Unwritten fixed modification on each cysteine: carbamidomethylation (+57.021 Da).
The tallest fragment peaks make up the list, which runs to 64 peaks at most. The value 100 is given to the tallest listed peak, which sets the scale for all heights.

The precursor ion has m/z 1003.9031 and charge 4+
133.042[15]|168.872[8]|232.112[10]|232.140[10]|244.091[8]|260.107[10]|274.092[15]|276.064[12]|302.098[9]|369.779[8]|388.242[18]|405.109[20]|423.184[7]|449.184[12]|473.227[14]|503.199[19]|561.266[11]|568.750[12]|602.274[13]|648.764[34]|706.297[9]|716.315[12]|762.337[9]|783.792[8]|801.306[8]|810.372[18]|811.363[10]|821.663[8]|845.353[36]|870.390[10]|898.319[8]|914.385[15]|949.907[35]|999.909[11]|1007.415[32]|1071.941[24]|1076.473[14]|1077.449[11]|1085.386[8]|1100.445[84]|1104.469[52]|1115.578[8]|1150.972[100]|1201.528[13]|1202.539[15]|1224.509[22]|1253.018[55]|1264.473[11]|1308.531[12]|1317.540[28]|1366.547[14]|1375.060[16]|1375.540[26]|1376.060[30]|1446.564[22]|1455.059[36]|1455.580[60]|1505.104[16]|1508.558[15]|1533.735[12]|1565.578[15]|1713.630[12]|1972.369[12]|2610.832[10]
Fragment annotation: 232.140 = y2 +GR; 388.242 = y3 +R; 810.372 = y6 +CFD; 568.750 = y9++ +PND; 648.764 = y10++ +C; 949.907 = y15++; 1007.415 = y16++ +D; 1071.941 = y17++ +E; 1100.445 = y18++ +G; 1150.972 = y19++ +T; 1224.509 = y20++ +F; 1253.018 = y21++ +G; 1317.540 = y22++ +E; 1375.060 = y23++ +D; 1455.059 = y24++ +C; 473.227 = b4; 602.274 = b5 +E; 716.315 = b6 +N; 845.353 = b7 +E; 423.184 = b7++; 503.199 = b8++ +C; 1104.469 = b9 +V; 1508.558 = b12 +CDE; 1565.578 = b13 +G; 1308.531 = y22-H2O++; 1366.547 = y23-NH3++; 1446.564 = y24-NH3++; 232.112 = CV-CO internal; 244.091 = EN internal; 260.107 = CV internal; 276.064 = CD internal; 302.098 = DEG internal; 405.109 = CDE internal; 133.042 = imm. C(cam)
Possible identities:
1. GRCVENECVCDEGFTGEDCSELICPNDCFDRGR (confidence 99%)
Molecular formula: C157H242N50O62S6; Calculated mass: 4011.5645 Da; Cleavages seen: 20 of 32; Protein match: Tenascin (Tnc, Q80YX1); Species: Mus musculus; Observed mass: 4011.583 Da; Order taken from the database: G1-V4, C19-I23, P25-D27, C28-D30, G32-R33

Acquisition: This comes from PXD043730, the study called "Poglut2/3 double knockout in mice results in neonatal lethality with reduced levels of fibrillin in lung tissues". Source species: Mus musculus. Enzyme: trypsin. Acquired on Q Exactive with HCD.